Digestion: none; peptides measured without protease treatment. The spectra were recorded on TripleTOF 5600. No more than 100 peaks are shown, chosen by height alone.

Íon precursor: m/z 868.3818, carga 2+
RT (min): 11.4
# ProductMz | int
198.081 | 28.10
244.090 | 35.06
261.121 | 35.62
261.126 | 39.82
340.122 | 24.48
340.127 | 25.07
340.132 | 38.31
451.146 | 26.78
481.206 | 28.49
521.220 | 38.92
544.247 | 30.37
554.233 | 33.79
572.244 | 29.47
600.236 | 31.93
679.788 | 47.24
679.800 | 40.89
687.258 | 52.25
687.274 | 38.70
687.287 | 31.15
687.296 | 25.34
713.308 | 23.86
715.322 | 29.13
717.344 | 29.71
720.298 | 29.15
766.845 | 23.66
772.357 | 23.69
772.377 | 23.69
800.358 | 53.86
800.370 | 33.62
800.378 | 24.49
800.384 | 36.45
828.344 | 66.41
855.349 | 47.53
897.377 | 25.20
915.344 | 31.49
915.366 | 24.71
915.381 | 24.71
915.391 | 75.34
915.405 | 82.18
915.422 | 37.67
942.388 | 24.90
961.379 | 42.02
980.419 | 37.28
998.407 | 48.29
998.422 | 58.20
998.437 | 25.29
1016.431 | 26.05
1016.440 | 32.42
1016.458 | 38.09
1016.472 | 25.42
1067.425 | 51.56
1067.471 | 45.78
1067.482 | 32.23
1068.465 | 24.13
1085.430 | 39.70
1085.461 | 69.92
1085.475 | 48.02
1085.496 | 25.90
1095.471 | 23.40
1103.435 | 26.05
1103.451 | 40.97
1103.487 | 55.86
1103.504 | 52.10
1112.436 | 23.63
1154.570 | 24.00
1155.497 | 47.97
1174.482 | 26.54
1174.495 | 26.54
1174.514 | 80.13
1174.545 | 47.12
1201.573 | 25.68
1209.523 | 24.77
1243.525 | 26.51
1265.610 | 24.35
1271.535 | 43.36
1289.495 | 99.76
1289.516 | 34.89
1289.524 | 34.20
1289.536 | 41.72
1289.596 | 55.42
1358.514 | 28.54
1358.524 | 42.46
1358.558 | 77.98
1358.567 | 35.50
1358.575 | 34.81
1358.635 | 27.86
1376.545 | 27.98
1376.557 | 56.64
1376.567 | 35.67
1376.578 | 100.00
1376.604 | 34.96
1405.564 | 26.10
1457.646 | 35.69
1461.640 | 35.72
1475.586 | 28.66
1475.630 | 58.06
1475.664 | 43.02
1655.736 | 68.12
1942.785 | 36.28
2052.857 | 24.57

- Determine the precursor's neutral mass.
  1734.749 Da = 2 × (m/z − 1.00728).

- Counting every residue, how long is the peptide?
  Its length is 17 residues.

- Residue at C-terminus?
  Alanine [A].

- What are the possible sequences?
  SPYSHDLDTSADSVGNA (prob. 0.99)

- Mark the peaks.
  y3 +GNA = 261.121, b5 = 572.244, b6 +D = 687.274, b7 +L = 800.358, b8 +D = 915.381, b9 +T = 1016.431, b10 +S = 1103.451, b11 +A = 1174.495, b12 +D = 1289.524, b13 +S = 1376.557, b14 +V = 1475.630, y3-NH3 = 244.090, b5-H2O = 554.233, b8-H2O = 897.377, b9-H2O = 998.422, b10-H2O = 1085.461, b12-H2O = 1271.535, b13-H2O = 1358.558, b13-H2O^2 = 679.788, a5 = 544.247, a7 = 772.357, internal SHD = 340.122, internal HDLD = 481.206, internal PYSHD = 600.236

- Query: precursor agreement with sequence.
  Against the calculated m/z of 868.3739, the error is +9.1 ppm.

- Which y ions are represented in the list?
  y3.

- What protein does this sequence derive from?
  5'-3' exonuclease PLD3 (PLD3, Q8IV08), residues 470 to 486.